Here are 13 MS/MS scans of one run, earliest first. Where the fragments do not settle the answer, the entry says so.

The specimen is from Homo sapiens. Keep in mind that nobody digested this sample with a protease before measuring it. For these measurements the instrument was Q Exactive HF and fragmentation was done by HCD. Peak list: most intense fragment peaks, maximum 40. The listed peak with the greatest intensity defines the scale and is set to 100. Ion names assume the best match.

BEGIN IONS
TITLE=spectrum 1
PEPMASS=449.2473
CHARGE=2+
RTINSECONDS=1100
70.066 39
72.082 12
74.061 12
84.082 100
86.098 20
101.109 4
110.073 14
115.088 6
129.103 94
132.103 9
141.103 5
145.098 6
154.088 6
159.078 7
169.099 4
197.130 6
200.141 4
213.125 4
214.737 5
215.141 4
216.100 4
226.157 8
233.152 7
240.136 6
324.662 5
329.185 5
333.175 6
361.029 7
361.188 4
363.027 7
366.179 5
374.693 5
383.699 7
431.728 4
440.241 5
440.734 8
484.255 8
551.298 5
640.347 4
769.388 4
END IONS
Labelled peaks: [(84.082, "imm. K-NH3"), (86.098, "imm. L/I"), (101.109, "a1"), (110.073, "imm. H"), (132.103, "y1"), (240.136, "b2-H2O"), (374.693, "b8-H2O 2+"), (383.699, "b8 2+"), (440.241, "p-H2O 2+"), (440.734, "p-NH3 2+"), (640.347, "y7"), (769.388, "y8")]
Best hit: KEGHGLGSL 90%
Molecular formula: C38H64N12O13 | Cleavages seen: 3 of 8 | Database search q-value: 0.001 | From protein: SURP and G-patch domain-containing protein 2 (SUGP2, Q8IX01) | Measured neutral mass: 896.480 Da | Order not fixed by the main ion series: G3-S8

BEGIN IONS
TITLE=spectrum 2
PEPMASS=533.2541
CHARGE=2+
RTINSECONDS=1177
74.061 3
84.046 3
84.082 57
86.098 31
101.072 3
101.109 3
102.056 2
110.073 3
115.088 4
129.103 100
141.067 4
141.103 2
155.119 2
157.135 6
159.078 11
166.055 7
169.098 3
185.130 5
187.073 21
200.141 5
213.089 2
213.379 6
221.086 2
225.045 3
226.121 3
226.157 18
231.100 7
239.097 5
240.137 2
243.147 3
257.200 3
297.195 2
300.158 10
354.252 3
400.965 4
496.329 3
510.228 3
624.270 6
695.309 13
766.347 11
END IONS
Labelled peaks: [(84.046, "imm. E-H2O"), (84.082, "imm. K-NH3"), (86.098, "imm. L/I"), (101.109, "imm. K"), (102.056, "imm. E"), (159.078, "a2"), (166.055, "y1"), (187.073, "b2"), (231.100, "y2-CH4SO"), (300.158, "b3"), (510.228, "y4"), (624.270, "y5"), (695.309, "y6"), (766.347, "y7")]
Best hit: GELAANKSEM(ox) 99%
Molecular formula: C42H72N12O18S | Cleavages seen: 6 of 9 | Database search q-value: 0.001 | From protein: Melanoma-associated antigen D1 (MAGED1, Q9Y5V3) | Measured neutral mass: 1064.494 Da | Order not fixed by the main ion series: G1-E2, K7-E9

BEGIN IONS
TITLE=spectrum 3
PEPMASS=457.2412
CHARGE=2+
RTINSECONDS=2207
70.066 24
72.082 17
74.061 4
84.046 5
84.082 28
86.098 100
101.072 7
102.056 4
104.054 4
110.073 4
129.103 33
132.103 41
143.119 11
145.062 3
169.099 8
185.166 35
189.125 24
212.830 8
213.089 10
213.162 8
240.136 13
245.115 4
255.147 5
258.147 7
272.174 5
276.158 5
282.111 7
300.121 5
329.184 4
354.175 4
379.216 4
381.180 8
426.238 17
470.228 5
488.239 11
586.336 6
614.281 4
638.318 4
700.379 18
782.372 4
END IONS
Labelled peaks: [(70.066, "imm. P"), (84.046, "imm. E-H2O"), (84.082, "imm. K-NH3"), (86.098, "imm. L/I"), (102.056, "imm. E"), (132.103, "y1"), (145.062, "internal SG"), (169.099, "internal PA"), (189.125, "y2"), (213.089, "internal PD"), (240.136, "b2-H2O"), (258.147, "b2"), (276.158, "y3"), (282.111, "internal PDS-H2O"), (300.121, "internal PDS"), (354.175, "b7-H2O 2+"), (381.180, "internal PAPD"), (426.238, "b4"), (470.228, "y5-H2O"), (488.239, "y5"), (638.318, "b6"), (782.372, "b8")]
Best hit: KEPAPDSGL 99%
Molecular formula: C39H64N10O15 | Cleavages seen: 5 of 8 | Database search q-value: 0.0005 | From protein: Isochorismatase domain-containing protein 2 (ISOC2, Q96AB3) | Measured neutral mass: 912.468 Da | Order not fixed by the main ion series: K1-E2, P3-A4, P5-D6

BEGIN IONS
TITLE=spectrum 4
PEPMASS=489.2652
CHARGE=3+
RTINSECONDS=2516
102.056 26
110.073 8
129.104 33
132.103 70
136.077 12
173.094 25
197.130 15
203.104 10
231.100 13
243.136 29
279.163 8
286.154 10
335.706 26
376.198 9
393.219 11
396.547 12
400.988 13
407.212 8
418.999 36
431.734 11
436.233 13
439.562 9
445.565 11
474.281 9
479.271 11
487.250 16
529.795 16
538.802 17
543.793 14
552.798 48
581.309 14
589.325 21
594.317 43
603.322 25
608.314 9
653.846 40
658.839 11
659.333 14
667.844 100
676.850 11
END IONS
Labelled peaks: [(102.056, "imm. E"), (132.103, "y1"), (136.077, "imm. Y"), (203.104, "internal ET-CO"), (231.100, "internal ET"), (243.136, "y2-H2O"), (286.154, "b2"), (431.734, "b6 2+"), (479.271, "b7-H2O 2+"), (543.793, "b8-H2O 2+"), (552.798, "b8 2+"), (594.317, "b9-H2O 2+"), (603.322, "b9 2+"), (658.839, "b10-H2O 2+"), (659.333, "b10-NH3 2+"), (667.844, "b10 2+")]
Best hit: REYREKIETEL 99%
Molecular formula: C63H104N18O22 | Cleavages seen: 5 of 10 | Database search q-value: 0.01 | From protein: 14-3-3 protein zeta/delta (YWHAZ, P63104) | Measured neutral mass: 1464.774 Da | Order not fixed by the main ion series: R1-E2, Y3-K6, I7-E8

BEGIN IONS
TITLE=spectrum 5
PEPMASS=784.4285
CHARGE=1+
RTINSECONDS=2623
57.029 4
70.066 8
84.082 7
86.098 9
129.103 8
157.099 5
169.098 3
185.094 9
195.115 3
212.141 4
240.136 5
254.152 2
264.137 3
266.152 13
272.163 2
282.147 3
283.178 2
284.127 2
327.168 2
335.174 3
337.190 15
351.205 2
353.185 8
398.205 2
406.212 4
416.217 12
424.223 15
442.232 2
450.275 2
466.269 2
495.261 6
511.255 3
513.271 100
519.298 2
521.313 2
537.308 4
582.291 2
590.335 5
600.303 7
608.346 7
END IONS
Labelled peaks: [(70.066, "imm. P"), (86.098, "imm. L/I"), (157.099, "internal SP-CO"), (169.098, "internal PA"), (185.094, "internal SP"), (195.115, "internal PP"), (240.136, "internal PAA"), (264.137, "internal SPP-H2O"), (266.152, "internal PPA"), (272.163, "b3"), (282.147, "internal SPP"), (327.168, "internal PAAS"), (337.190, "internal PPAA"), (351.205, "b4-H2O"), (353.185, "internal ASPP"), (398.205, "y5-H2O"), (416.217, "y5"), (424.223, "internal PPAAS"), (466.269, "b5"), (495.261, "y6-H2O"), (513.271, "y6"), (519.298, "b6-H2O"), (537.308, "b6"), (582.291, "y7-H2O"), (590.335, "b7-H2O"), (600.303, "y7"), (608.346, "b7")]
Best hit: LASPPAASA 99%
Molecular formula: C34H57N9O12 | Cleavages seen: 6 of 8 | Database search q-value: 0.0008 | From protein: Transmembrane protein 59-like (TMEM59L, Q9UK28) | Measured neutral mass: 783.421 Da | Order not fixed by the main ion series: L1-A2, S8-A9

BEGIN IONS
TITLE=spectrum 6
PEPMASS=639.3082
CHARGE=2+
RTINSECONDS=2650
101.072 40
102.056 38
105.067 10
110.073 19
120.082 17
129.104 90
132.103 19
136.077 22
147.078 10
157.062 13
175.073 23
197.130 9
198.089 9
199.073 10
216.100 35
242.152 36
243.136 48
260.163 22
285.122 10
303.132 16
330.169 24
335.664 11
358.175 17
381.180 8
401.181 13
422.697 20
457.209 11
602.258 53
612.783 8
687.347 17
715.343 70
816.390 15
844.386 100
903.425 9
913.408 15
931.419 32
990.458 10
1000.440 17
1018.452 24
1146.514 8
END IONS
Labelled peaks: [(101.072, "imm. Q"), (102.056, "imm. E"), (132.103, "y1"), (147.078, "internal SS-CO"), (157.062, "internal SS-H2O"), (175.073, "internal SS"), (198.089, "internal SQ-H2O"), (216.100, "internal SQ"), (242.152, "y2-H2O"), (243.136, "y2-NH3"), (260.163, "y2"), (285.122, "internal SSQ-H2O"), (303.132, "internal SSQ"), (330.169, "y3-NH3"), (358.175, "b6 2+"), (401.181, "b3"), (422.697, "b7 2+"), (457.209, "b8-H2O 2+"), (602.258, "b5"), (687.347, "a6"), (715.343, "b6"), (816.390, "a7"), (844.386, "b7"), (903.425, "a8"), (913.408, "b8-H2O"), (931.419, "b8"), (990.458, "a9"), (1000.440, "b9-H2O"), (1018.452, "b9"), (1146.514, "b10")]
Best hit: REDSNLESSQL 99%
Molecular formula: C50H84N16O23 | Cleavages seen: 7 of 10 | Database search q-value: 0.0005 | From protein: Protein ELYS (AHCTF1, Q8WYP5) | Measured neutral mass: 1276.602 Da | Order not fixed by the main ion series: R1-D3, S4-N5

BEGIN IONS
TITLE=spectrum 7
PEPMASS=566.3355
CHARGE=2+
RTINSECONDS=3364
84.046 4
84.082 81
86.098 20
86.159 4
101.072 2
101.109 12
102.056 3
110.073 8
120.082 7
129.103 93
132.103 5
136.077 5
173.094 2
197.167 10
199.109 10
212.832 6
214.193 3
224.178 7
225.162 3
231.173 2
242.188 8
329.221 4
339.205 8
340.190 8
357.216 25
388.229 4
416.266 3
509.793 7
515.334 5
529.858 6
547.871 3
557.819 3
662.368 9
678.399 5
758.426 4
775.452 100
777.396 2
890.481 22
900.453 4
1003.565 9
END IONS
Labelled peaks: [(84.046, "imm. Q-NH3"), (84.082, "imm. K-NH3"), (86.098, "imm. L/I"), (101.072, "imm. Q"), (101.109, "a1"), (132.103, "y1"), (136.077, "imm. Y"), (214.193, "a2"), (224.178, "b2-H2O"), (225.162, "b2-NH3"), (242.188, "b2"), (329.221, "a3"), (339.205, "b3-H2O"), (340.190, "b3-NH3"), (357.216, "b3"), (388.229, "y6 2+"), (416.266, "y3"), (515.334, "y4"), (557.819, "p-NH3 2+"), (678.399, "y5"), (758.426, "y6-NH3"), (775.452, "y6"), (890.481, "y7"), (1003.565, "y8")]
Best hit: KLDPYVQRL 99%
Molecular formula: C52H86N14O14 | Cleavages seen: 7 of 8 | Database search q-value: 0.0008 | From protein: Cytoplasmic dynein 1 heavy chain 1 (DYNC1H1, Q14204) | Measured neutral mass: 1130.656 Da | Order not fixed by the main ion series: Q7-R8

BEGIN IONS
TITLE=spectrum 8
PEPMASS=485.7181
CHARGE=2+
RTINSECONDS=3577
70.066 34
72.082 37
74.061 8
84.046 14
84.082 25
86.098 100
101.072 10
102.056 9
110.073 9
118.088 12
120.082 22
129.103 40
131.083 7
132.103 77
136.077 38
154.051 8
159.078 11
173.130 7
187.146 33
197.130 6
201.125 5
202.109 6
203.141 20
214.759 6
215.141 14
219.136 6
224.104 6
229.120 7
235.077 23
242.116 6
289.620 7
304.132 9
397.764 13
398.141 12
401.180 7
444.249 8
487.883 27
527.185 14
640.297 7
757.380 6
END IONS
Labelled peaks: [(70.066, "imm. P"), (84.046, "imm. E-H2O"), (86.098, "imm. L/I"), (102.056, "imm. E"), (131.083, "internal SA-CO"), (132.103, "y1"), (136.077, "imm. Y"), (159.078, "internal SA"), (203.141, "y2"), (224.104, "internal PGS-H2O"), (235.077, "b2"), (242.116, "internal PGS"), (398.141, "b3"), (444.249, "y5"), (527.185, "b4")]
Best hit: SM(ox)YEPGSAL 99%
Molecular formula: C41H63N9O16S | Cleavages seen: 5 of 8 | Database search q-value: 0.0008 | From protein: ARF GTPase-activating protein GIT1 (GIT1, Q9Y2X7) | Measured neutral mass: 969.422 Da | Order not fixed by the main ion series: S1-M2, P5-S7

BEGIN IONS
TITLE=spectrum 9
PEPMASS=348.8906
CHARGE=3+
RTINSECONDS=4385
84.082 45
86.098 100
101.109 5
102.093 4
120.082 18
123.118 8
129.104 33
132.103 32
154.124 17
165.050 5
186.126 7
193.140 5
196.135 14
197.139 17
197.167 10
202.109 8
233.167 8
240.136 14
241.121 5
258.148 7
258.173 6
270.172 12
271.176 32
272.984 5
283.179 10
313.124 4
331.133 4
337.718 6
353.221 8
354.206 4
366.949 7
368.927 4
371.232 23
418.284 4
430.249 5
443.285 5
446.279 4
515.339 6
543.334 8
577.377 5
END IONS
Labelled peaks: [(84.082, "imm. K-NH3"), (86.098, "imm. L/I"), (101.109, "a1"), (120.082, "imm. F"), (132.103, "y1"), (186.126, "internal GK"), (240.136, "b2-H2O"), (241.121, "b2-NH3"), (258.148, "b2"), (283.179, "internal PGK"), (337.718, "y6 2+"), (353.221, "b3-H2O"), (354.206, "b3-NH3"), (371.232, "b3"), (430.249, "internal PGKF"), (446.279, "internal GKFL"), (543.334, "internal PGKFL"), (577.377, "y5")]
Best hit: KELPGKFLL 99%
Molecular formula: C51H85N11O12 | Cleavages seen: 4 of 8 | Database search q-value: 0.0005 | From protein: Transcription elongation factor SPT6 (SUPT6H, Q7KZ85) | Measured neutral mass: 1043.650 Da | Order not fixed by the main ion series: K1-E2, G5-L8

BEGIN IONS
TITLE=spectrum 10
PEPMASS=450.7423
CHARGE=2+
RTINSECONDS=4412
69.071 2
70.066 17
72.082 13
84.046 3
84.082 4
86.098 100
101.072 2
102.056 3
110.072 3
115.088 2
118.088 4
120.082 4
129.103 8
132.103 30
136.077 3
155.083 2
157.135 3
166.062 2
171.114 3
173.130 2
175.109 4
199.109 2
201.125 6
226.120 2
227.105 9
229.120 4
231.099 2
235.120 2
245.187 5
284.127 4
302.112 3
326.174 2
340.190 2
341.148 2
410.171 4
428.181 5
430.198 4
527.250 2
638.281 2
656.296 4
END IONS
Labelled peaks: [(70.066, "imm. P"), (72.082, "imm. V"), (84.046, "imm. E-H2O"), (86.098, "imm. L/I"), (102.056, "imm. E"), (132.103, "y1"), (155.083, "internal GP"), (199.109, "internal PE-CO"), (201.125, "a2"), (227.105, "internal PE"), (229.120, "b2"), (245.187, "y2"), (284.127, "internal GPE"), (340.190, "internal PEI"), (341.148, "internal GGPE"), (430.198, "b5"), (527.250, "b6"), (638.281, "b7-H2O"), (656.296, "b7")]
Best hit: VESGGPEIL 60% or ISNDPELL 40%
Measured neutral mass: 899.470 Da

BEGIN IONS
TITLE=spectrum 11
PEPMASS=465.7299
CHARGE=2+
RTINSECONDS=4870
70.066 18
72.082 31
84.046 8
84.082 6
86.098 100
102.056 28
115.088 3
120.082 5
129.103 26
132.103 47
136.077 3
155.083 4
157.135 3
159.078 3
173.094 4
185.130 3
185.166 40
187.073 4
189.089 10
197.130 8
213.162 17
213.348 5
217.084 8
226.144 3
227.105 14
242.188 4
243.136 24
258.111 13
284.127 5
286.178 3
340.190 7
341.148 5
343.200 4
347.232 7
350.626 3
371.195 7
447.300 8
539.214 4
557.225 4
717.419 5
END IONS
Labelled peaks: [(70.066, "imm. P"), (84.046, "imm. E-H2O"), (86.098, "imm. L/I"), (102.056, "imm. E"), (132.103, "y1"), (155.083, "internal GP"), (159.078, "internal EG-CO"), (187.073, "internal EG"), (189.089, "a2"), (217.084, "b2"), (227.105, "internal PE"), (243.136, "y2-H2O"), (284.127, "internal GPE"), (340.190, "internal PEL"), (341.148, "internal EGGP"), (539.214, "b6-H2O"), (557.225, "b6")]
Best hit: SEGGPELEL 90%
Molecular formula: C39H63N9O17 | Cleavages seen: 3 of 8 | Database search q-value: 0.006 | From protein: Transcription factor 20 (TCF20, Q9UGU0) | Measured neutral mass: 929.445 Da | Order not fixed by the main ion series: S1-E2, G3-E6, L7-E8

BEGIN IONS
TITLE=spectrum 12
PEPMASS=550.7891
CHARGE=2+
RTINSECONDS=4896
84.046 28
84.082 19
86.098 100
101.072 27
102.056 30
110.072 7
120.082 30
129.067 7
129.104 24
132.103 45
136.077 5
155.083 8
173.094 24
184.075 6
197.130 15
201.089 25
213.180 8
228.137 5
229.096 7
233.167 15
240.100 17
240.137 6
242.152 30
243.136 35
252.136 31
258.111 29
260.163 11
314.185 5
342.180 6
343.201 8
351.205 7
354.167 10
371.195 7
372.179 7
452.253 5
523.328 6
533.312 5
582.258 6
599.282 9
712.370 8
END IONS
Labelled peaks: [(84.046, "imm. E-H2O"), (86.098, "imm. L/I"), (101.072, "imm. Q"), (102.056, "imm. E"), (132.103, "y1"), (173.094, "a2"), (201.089, "b2"), (228.137, "internal NI"), (229.096, "internal GGN"), (240.100, "b3-H2O"), (242.152, "y2-H2O"), (243.136, "y2-NH3"), (258.111, "b3"), (260.163, "y2"), (342.180, "internal LGGN"), (343.201, "a4"), (371.195, "b4"), (372.179, "y3-NH3"), (582.258, "b7-NH3"), (599.282, "b7"), (712.370, "b8")]
Best hit: AEGLGGNIEQL 99%
Molecular formula: C46H77N13O18 | Cleavages seen: 7 of 10 | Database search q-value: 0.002 | From protein: Transportin-1 (TNPO1, Q92973) | Measured neutral mass: 1099.564 Da | Order not fixed by the main ion series: A1-E2, G5-N7

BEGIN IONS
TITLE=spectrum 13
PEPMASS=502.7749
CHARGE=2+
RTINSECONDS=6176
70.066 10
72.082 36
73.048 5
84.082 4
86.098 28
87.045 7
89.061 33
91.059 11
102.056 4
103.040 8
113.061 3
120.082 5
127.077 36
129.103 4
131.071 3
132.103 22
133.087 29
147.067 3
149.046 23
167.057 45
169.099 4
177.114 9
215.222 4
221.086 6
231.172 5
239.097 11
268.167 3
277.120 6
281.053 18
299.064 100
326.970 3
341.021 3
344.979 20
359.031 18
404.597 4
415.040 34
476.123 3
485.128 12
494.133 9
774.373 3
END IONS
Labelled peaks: [(70.066, "imm. P"), (72.082, "imm. V"), (86.098, "imm. L/I"), (102.056, "imm. E"), (120.082, "imm. F"), (132.103, "y1"), (231.172, "y2"), (277.120, "b2"), (774.373, "b7")]
Best hit: FEVETPAVL 90%
Molecular formula: C47H73N9O15 | Cleavages seen: 3 of 8 | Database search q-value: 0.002 | From protein: Cyclin-G-associated kinase (GAK, O14976) | Measured neutral mass: 1003.535 Da | Order not fixed by the main ion series: F1-E2, V3-A7